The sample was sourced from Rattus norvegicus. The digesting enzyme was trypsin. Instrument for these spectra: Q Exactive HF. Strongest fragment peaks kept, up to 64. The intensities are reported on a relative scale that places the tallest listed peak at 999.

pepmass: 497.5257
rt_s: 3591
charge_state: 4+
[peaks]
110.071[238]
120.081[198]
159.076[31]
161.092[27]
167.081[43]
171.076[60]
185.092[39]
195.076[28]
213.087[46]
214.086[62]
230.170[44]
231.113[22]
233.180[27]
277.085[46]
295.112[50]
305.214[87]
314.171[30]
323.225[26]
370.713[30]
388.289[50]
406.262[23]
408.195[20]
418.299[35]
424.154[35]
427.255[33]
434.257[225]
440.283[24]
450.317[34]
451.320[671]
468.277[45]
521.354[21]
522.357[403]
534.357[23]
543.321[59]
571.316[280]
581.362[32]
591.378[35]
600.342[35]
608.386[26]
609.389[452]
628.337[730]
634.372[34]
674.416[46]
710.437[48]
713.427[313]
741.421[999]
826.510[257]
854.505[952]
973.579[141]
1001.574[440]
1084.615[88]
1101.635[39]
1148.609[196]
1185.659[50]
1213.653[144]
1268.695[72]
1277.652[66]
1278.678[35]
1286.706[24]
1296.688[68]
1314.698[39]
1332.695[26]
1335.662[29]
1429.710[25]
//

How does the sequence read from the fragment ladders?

In neutral form, the 4+ precursor at m/z 497.5257 has a mass of 1986.074 Da.

Reading from the C-terminal end, the y series starts at water plus a proton (19.018):
y1 451.320: +432.302 = K(+304.21)
y2 522.357: +71.037 = A
y3 609.389: +87.032 = S
y4 710.437: +101.048 = T
What remains between the final y ion and the whole peptide (MH+)? 1276.64 = residues left unassigned

b series, N-terminal residue first, counted from a proton (1.007):
b1 434.257: +433.250 = E with the terminal +304.21
b2 571.316: +137.059 = H
b3 628.337: +57.021 = G
b4 741.421: +113.084 = L/I
b5 854.505: +113.084 = L/I
b6 1001.574: +147.069 = F
b7 1148.609: +147.035 = M(+15.99)
b8 1277.652: +129.043 = E

This spectrum was matched to [+304.2071]-EHGLIFM[+15.9949]ETSAK[+304.2071], which has a computed mass of 1986.074 Da. The ladders do not distinguish L from I.

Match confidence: near certain, 99%
Marked peaks: 741.421 is b4 | 854.505 is b5 | 628.337 is b3 | 451.320 is y1 | 609.389 is y3 | 1001.574 is b6 | 522.357 is y2 | 713.427 is a4 | 571.316 is b2 | 826.510 is a5 | 110.071 is imm. H | 434.257 is b1 | 120.081 is imm. F | 1148.609 is b7 | 1213.653 is b8-CH4SO | 973.579 is a6 | 1084.615 is b7-CH4SO | 305.214 is whole tag | 1277.652 is b8 | 543.321 is a2 | 295.112 is FM[+15.9949] internal | 710.437 is y4 | 277.085 is M[+15.9949]E internal | 1314.698 is b9-CH4SO | 424.154 is FM[+15.9949]E internal | 600.342 is a3 | 591.378 is y3-H2O | 159.076 is SA internal | 406.262 is a1 | 408.195 is IFM[+15.9949] internal